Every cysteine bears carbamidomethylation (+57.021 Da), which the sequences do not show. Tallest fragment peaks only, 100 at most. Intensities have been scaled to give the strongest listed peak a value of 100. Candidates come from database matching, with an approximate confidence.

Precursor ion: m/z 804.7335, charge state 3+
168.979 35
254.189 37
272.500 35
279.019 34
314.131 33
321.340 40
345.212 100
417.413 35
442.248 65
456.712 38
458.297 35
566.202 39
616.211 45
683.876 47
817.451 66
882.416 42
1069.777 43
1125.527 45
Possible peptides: {"IEGEQPEVLEEDNLDLMLPTK": "tentative, 60%"}
Peak annotations:
345.212: y3
458.297: y4
817.451: y7
882.416: b8

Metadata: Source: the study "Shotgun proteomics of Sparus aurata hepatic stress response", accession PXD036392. Taxon: Sparus aurata. Liver proteins extracted in urea/thiourea/CHAPS, cleaned up, SP3 digestion with Trypsin/LysC; 500 ng peptides on nanoLC (50 cm C18 EASY-Spray) coupled to Q Exactive, positive-mode DDA top-10 HCD, label-free. Sample conditions: material: liver; trial: net handling; time: 45 days. The digesting enzyme was trypsin. Acquired on Q Exactive.